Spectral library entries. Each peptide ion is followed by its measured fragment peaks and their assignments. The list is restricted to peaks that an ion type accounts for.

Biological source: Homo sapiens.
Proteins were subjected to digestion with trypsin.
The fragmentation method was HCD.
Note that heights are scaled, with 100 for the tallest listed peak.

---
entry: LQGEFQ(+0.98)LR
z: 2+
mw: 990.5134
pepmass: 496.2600
mzs: [120.081, 158.093, 175.119, 225.124, 242.150, 271.176, 277.118, 288.204, 417.246, 430.718, 439.721, 487.263, 487.752, 564.316, 693.363, 750.381, 860.430, 861.414, 878.436]
intensities: [8, 3, 14, 13, 18, 2, 3, 18, 7, 18, 3, 11, 7, 16, 6, 100, 3, 19, 12]
label: ["Imm-F", "y1-NH3", "y1", "b2-NH3", "b2", "a3", "int. EF", "y2", "y3", "y7-H2O 2+", "y7 2+", "precursor-H2O 2+", "precursor-NH3 2+", "y4", "y5", "y6", "y7-H2O", "y7-NH3", "y7"]
Estimated confidence: fairly high

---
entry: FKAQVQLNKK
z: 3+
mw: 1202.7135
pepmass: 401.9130
mzs: [84.045, 84.082, 86.097, 101.072, 101.108, 120.081, 129.103, 130.087, 147.113, 200.103, 200.140, 228.136, 229.625, 243.147, 257.197, 275.209, 276.171, 287.673, 299.171, 307.188, 329.199, 347.211, 351.701, 356.193, 372.224, 389.252, 396.236, 420.751, 455.265, 458.241, 464.783, 475.268, 502.337, 520.320, 528.832, 574.336, 613.367, 630.392, 729.462]
intensities: [16, 44, 14, 12, 2, 64, 100, 9, 11, 18, 3, 5, 3, 5, 1, 6, 6, 1, 4, 6, 1, 4, 3, 5, 2, 10, 3, 7, 3, 5, 20, 9, 20, 5, 17, 3, 14, 8, 10]
label: ["Imm-Q-NH3", "Imm-K-NH3", "Imm-L/I", "Imm-Q", "Imm-K", "Imm-F", "y1-H2O", "y1-NH3", "y1", "int. AQ", "int. KA", "int. QV", "b4-NH3 2+", "int. NK", "y2-H2O", "y2", "b2", "b5 2+", "int. AQV", "y5-NH3 2+", "b3-H2O", "b3", "b6 2+", "int. QVQ", "y3-NH3", "y3", "precursor-NH3 3+", "y7-NH3 2+", "int. VQLN", "b4-NH3", "y8 2+", "b4", "y4", "y9-NH3 2+", "y9 2+", "b5", "y5-NH3", "y5", "y6"]
Estimated confidence: high

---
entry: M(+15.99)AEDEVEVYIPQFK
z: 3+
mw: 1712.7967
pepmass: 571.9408
mzs: [191.085, 201.123, 219.080, 226.119, 229.119, 235.144, 260.150, 263.139, 284.123, 294.181, 344.144, 348.122, 373.187, 405.213, 422.238, 463.148, 501.283, 502.271, 519.292, 528.193, 564.199, 574.177, 592.190, 627.263, 632.376, 663.263, 673.248, 691.260, 756.305, 795.439, 802.289, 820.302, 894.505, 901.351, 919.371, 1005.535, 1023.549, 1082.432]
intensities: [1, 2, 6, 16, 3, 4, 3, 4, 2, 14, 2, 8, 8, 4, 2, 9, 3, 1, 100, 3, 2, 3, 20, 4, 21, 4, 6, 14, 6, 32, 4, 21, 12, 2, 9, 1, 6, 2]
label: ["a2", "int. EV-CO", "b2", "int. PQ", "int. EV", "int. VY-CO", "y4 2+", "int. VY", "b3-CH4SO", "y2", "int. DEV", "b3", "int. PQF", "y3-NH3", "y3", "b4", "y4-H2O", "y4-NH3", "y4", "b5-CH4SO", "a5", "b5-H2O", "b5", "b6-CH4SO", "y5", "a6", "b6-H2O", "b6", "b7-CH4SO", "y6", "b7-H2O", "b7", "y7", "b8-H2O", "b8", "y8-H2O", "y8", "b9"]
Estimated confidence: high